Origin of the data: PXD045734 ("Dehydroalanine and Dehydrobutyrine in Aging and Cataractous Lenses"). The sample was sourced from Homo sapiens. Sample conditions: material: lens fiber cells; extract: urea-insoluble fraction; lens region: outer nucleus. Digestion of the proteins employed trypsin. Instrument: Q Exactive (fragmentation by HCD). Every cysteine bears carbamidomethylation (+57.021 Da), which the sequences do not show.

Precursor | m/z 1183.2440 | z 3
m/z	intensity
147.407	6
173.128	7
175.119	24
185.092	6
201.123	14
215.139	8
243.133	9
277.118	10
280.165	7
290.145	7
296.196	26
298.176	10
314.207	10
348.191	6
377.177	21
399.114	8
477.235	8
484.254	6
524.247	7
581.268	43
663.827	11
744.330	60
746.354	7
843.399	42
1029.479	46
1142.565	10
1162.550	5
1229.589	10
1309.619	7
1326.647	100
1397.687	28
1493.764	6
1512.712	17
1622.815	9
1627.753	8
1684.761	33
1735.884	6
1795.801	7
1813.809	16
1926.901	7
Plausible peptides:
* ISLFEGANFKGN[Deamidated]TIEIQGDDAPSLWVYGFSDR (45%)
* ISLFEGAN[Deamidated]FKGNTIEIQGDDAPSLWVYGFSDR (45%)
The site of the modification is ambiguous.
Protein: Beta-crystallin B1 (CRYBB1, P53674)
Taxon: Homo sapiens
Neutral mass: 3546.710 Da
Interpreted peaks, taking the likeliest candidate:
175.119,y1
290.145,y2
377.177,y3
524.247,y4
581.268,y5
744.330,y6
843.399,y7
1029.479,y8
1142.565,y9
1229.589,y10
1326.647,y11
663.827,y11^2
1397.687,y12
1512.712,y13
1684.761,y15
201.123,b2
314.207,b3
1493.764,b14
1622.815,b15
1735.884,b16
1309.619,y11-17
1795.801,y16-17
296.196,b3-18
173.128,a2
185.092,int PS
215.139,int TI
243.133,int IE
277.118,int FE
280.165,int PSL-18
298.176,int PSL
348.191,int SLF
477.235,int SLFE
484.254,int PSLW